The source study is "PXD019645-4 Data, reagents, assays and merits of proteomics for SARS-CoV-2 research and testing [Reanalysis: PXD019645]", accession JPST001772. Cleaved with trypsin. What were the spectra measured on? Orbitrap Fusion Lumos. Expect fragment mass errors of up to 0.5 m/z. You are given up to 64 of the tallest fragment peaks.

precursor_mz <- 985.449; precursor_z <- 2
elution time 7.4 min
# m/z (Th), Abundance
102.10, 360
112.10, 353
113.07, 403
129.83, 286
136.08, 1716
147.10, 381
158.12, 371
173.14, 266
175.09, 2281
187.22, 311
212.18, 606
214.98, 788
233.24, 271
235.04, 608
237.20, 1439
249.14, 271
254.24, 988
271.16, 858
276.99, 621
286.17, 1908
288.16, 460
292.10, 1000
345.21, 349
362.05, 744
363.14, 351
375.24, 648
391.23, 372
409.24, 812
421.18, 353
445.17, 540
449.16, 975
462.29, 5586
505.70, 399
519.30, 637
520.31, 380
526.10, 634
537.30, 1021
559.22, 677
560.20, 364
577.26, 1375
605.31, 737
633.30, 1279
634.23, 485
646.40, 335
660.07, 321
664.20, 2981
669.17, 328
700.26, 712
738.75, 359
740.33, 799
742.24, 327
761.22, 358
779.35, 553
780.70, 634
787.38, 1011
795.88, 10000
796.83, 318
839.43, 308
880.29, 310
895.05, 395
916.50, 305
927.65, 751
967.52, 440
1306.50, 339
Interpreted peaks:
- 158.12: y1-NH3
- 175.09: y1
- 271.16: y2-NH3
- 288.16: y2
- 362.05: b3-H2O
- 375.24: y3
- 445.17: y4-NH3
- 449.16: a4
- 462.29: y4
- 559.22: y5-H2O
- 577.26: y5
- 605.31: a5
- 633.30: b5
- 634.23: b5+i
- 646.40: y6-H2O
- 664.20: y6
- 779.35: y7
- 795.88: y14(2+)
- 880.29: y8
- 916.50: b7
- 967.52: y9
- 1306.50: b11
Best match: YSEPRPWSSTDSDSSLR, probability 0.99
Chemical formula: C83H124N24O32
Intensity explained: 56%
Cleavages seen: 12 of 16
Residues the ladder does not order: Y1-E3, P4-R5, P6-W7